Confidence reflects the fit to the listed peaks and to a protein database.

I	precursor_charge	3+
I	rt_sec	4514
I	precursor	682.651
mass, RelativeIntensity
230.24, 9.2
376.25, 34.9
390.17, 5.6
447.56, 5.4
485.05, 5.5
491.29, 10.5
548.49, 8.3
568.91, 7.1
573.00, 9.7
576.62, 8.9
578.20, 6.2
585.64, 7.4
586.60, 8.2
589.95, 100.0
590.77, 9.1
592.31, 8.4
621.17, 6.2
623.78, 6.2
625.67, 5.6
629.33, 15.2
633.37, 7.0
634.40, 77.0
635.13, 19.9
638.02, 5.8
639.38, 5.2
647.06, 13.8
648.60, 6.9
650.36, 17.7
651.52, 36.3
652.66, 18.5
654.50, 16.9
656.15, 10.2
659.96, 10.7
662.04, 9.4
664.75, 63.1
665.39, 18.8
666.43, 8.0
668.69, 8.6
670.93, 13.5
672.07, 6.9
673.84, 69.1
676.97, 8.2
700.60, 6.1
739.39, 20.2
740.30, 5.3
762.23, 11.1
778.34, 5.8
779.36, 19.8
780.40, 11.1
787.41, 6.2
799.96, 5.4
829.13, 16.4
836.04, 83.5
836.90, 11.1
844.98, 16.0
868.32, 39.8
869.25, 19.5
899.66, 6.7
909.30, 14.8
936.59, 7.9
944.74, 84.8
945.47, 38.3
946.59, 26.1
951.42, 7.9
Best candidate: [TMT6plex]-C[Carbamidomethyl]GYEEARGDQC[Carbamidomethyl]DK[TMT6plex]
P(correct): 0.99
Chemical formula: C77[13C]8H134N22[15N]2O30S2 | Calculated monoisotopic mass: 2044.9348 Da | Bonds covered: 8 of 12 | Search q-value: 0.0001 | Protein's organism: Rattus norvegicus | Specificity: one end was not made by the enzyme | Residues the ladder does not order: G2-E4, A6-R7, Q10-C11
Peaks accounted for:
m/z 376.25: y1
m/z 390.17: b1
m/z 491.29: y2
m/z 548.49: b7++
m/z 576.62: b8++
m/z 589.95: y8++
m/z 592.31: b3-H2O
m/z 633.37: y3-H2O
m/z 634.40: b9++
m/z 654.50: y9++
m/z 676.97: p-H2O+++
m/z 739.39: b4
m/z 740.30: b4 isotope
m/z 778.34: b11++
m/z 779.36: y4
m/z 780.40: y4 isotope
m/z 829.13: y12++
m/z 836.04: b12++
m/z 868.32: b5
m/z 869.25: b5 isotope
m/z 951.42: y6

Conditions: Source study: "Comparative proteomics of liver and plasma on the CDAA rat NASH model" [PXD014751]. Sample source (organism): Rattus norvegicus. The sample: strain: Han Wistar (RjHan:WI); time: 12 weeks on diet; diet: CDAA and CSAA animals mixed in one TMT plex. Enzyme used for proteolysis: trypsin. Run on Orbitrap Fusion Lumos, fragmented with CID. Fragment tolerance: 0.5 m/z.